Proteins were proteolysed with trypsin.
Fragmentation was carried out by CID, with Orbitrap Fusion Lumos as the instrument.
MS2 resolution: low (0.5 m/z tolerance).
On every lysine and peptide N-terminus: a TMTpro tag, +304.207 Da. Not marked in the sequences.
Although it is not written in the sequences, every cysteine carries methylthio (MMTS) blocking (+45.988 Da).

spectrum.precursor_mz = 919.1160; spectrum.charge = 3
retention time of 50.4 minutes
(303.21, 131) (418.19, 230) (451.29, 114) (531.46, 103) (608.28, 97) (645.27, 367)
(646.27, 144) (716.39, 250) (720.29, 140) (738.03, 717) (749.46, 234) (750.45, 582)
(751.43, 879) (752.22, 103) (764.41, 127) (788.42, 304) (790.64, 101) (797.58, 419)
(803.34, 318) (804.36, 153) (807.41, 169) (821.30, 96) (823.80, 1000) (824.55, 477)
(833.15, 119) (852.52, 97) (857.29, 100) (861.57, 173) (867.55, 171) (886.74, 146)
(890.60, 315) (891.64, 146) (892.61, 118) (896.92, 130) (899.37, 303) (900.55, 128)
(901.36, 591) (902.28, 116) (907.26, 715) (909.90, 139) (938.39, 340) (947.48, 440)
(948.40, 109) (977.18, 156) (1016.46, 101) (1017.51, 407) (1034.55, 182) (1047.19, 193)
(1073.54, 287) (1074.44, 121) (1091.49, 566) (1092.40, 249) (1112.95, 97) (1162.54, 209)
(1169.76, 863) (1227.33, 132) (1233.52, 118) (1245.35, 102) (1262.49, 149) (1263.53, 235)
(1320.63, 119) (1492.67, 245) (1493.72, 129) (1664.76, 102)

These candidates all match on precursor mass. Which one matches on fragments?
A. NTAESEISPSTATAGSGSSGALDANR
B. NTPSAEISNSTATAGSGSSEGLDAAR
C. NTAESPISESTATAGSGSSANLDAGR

Option C. How many b and y ions does each candidate match? 14 for A, 1 for B and 19 for C.

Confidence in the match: 0.99
Marked peaks: 303.21 -> y3, 418.19 -> y4, 645.27 -> y6, 646.27 -> y6 iso1, 716.39 -> y7, 720.29 -> b4, 788.42 -> b13-H2O++, 797.58 -> b13++, 803.34 -> y8, 804.36 -> y8 iso1, 807.41 -> b5, 823.80 -> b14-H2O++, 833.15 -> b14++, 852.52 -> b15-H2O++, 861.57 -> b15++, 890.60 -> y9, 891.64 -> y9 iso1, 947.48 -> y10, 948.40 -> y10 iso1, 977.18 -> b18++, 1016.46 -> y11-H2O, 1017.51 -> b7, 1034.55 -> y11, 1047.19 -> b20-H2O++, 1073.54 -> y12-H2O, 1091.49 -> y12, 1092.40 -> y12 iso1, 1112.95 -> b21++, 1162.54 -> y13, 1169.76 -> b22++, 1227.33 -> b23++, 1233.52 -> b9, 1262.49 -> b24++, 1263.53 -> y14, 1320.63 -> b10, 1492.67 -> b12, 1493.72 -> b12 iso1, 1664.76 -> b14